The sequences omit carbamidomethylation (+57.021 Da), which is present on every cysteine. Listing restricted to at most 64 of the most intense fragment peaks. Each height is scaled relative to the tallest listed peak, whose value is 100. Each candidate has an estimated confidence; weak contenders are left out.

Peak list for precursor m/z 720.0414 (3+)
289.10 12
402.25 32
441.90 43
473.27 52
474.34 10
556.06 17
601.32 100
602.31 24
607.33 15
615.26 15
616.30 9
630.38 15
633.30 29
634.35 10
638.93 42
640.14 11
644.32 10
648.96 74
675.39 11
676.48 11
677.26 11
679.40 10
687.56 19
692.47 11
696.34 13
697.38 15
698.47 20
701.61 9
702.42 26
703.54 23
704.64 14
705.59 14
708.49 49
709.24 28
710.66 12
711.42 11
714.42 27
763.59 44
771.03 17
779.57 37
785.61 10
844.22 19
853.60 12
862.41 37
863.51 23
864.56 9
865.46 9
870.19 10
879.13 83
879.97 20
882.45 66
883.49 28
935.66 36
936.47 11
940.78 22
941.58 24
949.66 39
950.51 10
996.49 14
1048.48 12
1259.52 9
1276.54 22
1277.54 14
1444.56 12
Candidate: IFN(deam)GSITQWNNPAIQALNR
Certainty: 95%
Also possible: -
Modifications: deamidation on N3
Elemental formula: C96H148N28O29
Calculated monoisotopic mass: 2157.0967 Da
Explained intensity: 65%
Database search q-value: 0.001
Source protein: Phosphate-binding protein PstS 3 (pstS3, P9WGT7)
Protein's organism: Mycobacterium tuberculosis
Measured neutral mass: 2157.102 Da
Ion assignments: y2 (289.10) | y3 (402.25) | y4 (473.27) | y5 (601.32) | y6 (714.42) | y8 (882.45) | y8++ (441.90) | y9 (996.49) | y10++ (556.06) | y11++ (648.96) | y13++ (763.59) | y17++ (949.66) | b6 (633.30) | b8 (862.41) | b9 (1048.48) | b11 (1276.54) | b11++ (638.93) | b12++ (687.56) | b13 (1444.56) | b14++ (779.57) | b16++ (879.13) | b17++ (935.66) | y6-NH3 (697.38) | y8-NH3 (865.46) | b6-H2O (615.26) | y4 isotope (474.34) | y5 isotope (602.31) | b6 isotope (634.35) | y8 isotope (883.49) | b11 isotope (1277.54)

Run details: The sample comes from Mycobacterium tuberculosis variant bovis BCG. Recorded for this sample: strain: BCG; material: membrane vesicles; extract: SDS-PAGE in-gel tryptic digest. The proteins were cleaved with trypsin. Measurements were performed with LTQ Orbitrap Velos Pro as the instrument. The fragment scans are low resolution (about ±0.5 m/z).